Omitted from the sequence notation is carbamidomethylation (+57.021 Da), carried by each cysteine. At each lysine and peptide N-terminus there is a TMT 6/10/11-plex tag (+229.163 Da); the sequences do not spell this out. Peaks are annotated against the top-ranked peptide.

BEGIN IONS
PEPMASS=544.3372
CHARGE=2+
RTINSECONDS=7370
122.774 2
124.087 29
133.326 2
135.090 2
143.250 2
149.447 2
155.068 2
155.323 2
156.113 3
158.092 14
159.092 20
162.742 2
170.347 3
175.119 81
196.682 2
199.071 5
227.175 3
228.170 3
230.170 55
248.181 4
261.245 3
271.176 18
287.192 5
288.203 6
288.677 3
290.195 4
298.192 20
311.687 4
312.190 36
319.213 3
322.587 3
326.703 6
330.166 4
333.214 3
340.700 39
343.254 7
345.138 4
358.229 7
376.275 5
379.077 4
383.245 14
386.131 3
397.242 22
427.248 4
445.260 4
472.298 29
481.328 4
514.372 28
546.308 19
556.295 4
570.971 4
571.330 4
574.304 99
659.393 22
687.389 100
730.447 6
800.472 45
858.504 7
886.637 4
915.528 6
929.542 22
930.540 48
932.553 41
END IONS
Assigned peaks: y1+ = 175.119; y2+ = 288.203; y4+ = 514.372; y6+ = 730.447; b1+ = 287.192; b2+ = 358.229; b3+ = 445.260; b4+ = 574.304; b5+ = 687.389; b6+ = 800.472; y1-NH3+ = 158.092; y2-NH3+ = 271.176; b3-H2O+ = 427.248; b4-H2O+ = 556.295; a4+ = 546.308; a5+ = 659.393; int. II = 227.175; int. SEI = 330.166; tag ion = 230.170
First choice: GASEIILR
Confidence: 99%
Formula: C45[13C]4H87N12[15N]O14 | Theoretical neutral mass: 1086.6600 Da | Explained intensity: 54% | Bond coverage: 7 of 7 | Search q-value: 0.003 | Source protein: Plasma membrane calcium-transporting ATPase 4 (ATP2B4, P23634) | Taxon: Homo sapiens | Measured neutral mass: 1086.660 Da | Residues whose order the peaks leave open: none

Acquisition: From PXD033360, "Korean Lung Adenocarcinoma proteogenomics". The analysed material came from Homo sapiens. Conditions of this sample: material: lung tissue; clinical group: never-smoker lung adenocarcinoma without EGFR or ALK alteration; extract: tryptic peptides, high-pH reversed-phase fraction, global proteome; fraction: 14. Enzyme: trypsin. The instrument was Q Exactive, and the fragmentation method was HCD.